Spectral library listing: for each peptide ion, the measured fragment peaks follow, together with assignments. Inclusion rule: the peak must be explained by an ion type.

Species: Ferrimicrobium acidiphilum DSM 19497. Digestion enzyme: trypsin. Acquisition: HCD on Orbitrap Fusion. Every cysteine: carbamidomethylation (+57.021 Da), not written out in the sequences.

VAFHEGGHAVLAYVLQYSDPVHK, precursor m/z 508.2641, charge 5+
240.650 / 130 (y4++)
242.150 / 203 (internal LQ)
266.162 / 88 (y2-H2O)
284.172 / 164 (y2)
418.197 / 348 (b8++)
423.210 / 113 (y7++)
453.716 / 618 (b9++)
478.237 / 308 (y8-H2O++)
478.732 / 504 (y8-NH3++)
480.294 / 562 (y4)
503.251 / 554 (b10++)
543.784 / 256 (y9++)
559.793 / 999 (b11++)
676.844 / 707 (b13++)
682.354 / 483 (y6)
726.375 / 155 (b14++)
726.879 / 212 (b14++ iso1)
845.418 / 880 (y7)
956.453 / 201 (y8-NH3)
973.476 / 196 (y8)
1086.569 / 98 (y9)
1189.623 / 113 (b12)
Confidence: high, 99%

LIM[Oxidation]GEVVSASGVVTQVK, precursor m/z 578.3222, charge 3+
159.075 / 107 (internal SA)
199.181 / 261 (a2)
227.175 / 175 (b2)
334.110 / 133 (internal M[Oxidation]GE)
415.220 / 133 (internal EVVS)
475.290 / 601 (y4)
560.277 / 196 (b5)
574.358 / 999 (y5)
659.347 / 701 (b6)
673.428 / 355 (y6)
730.448 / 966 (y7)
758.413 / 215 (b7)
817.482 / 856 (y8)
827.442 / 308 (b8-H2O)
845.449 / 185 (b8)
888.510 / 235 (y9)
957.533 / 151 (y10-H2O)
975.549 / 467 (y10)
Confidence: high, 99%

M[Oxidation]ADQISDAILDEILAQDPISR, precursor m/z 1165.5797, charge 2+
462.163 / 336 (b4)
472.288 / 999 (y4)
587.314 / 221 (y5)
786.415 / 570 (y7)
848.343 / 234 (b8)
899.481 / 354 (y8)
1141.627 / 248 (y10)
1256.654 / 538 (y11)
1369.737 / 895 (y12)
1482.809 / 414 (y13)
1755.920 / 825 (y16)
Confidence: high, 99%

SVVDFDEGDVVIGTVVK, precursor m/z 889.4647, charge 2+
159.113 / 422 (a2)
187.108 / 905 (b2)
286.177 / 330 (b3)
401.203 / 320 (b4)
503.319 / 794 (y5)
616.407 / 493 (y6)
715.473 / 571 (y7)
814.545 / 362 (y8)
929.566 / 246 (y9)
964.399 / 159 (b9)
986.591 / 868 (y10)
1115.628 / 569 (y11)
1230.657 / 826 (y12)
1231.665 / 864 (y12 iso1)
1377.731 / 502 (y13)
1378.730 / 612 (y13 iso1)
1492.753 / 999 (y14)
Confidence: high, 99%

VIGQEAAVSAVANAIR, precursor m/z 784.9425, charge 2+
175.119 / 41 (y1)
185.164 / 190 (a2)
186.087 / 74 (internal GQ)
213.159 / 132 (b2)
299.171 / 51 (internal IGQ)
315.130 / 61 (internal GQE)
398.238 / 77 (b4)
473.284 / 76 (y4)
527.282 / 102 (b5)
544.320 / 171 (y5)
598.324 / 57 (b6)
641.359 / 57 (a7)
643.388 / 179 (y6)
652.332 / 90 (b7-NH3)
669.356 / 151 (b7)
714.425 / 231 (y7)
768.423 / 127 (b8)
775.929 / 74 (precursor-H2O++)
801.458 / 999 (y8)
900.525 / 681 (y9)
971.563 / 585 (y10)
1025.564 / 44 (b11)
1042.600 / 595 (y11)
1171.642 / 501 (y12)
1339.702 / 42 (y14-NH3)
1356.722 / 424 (y14)
Confidence: high, 99%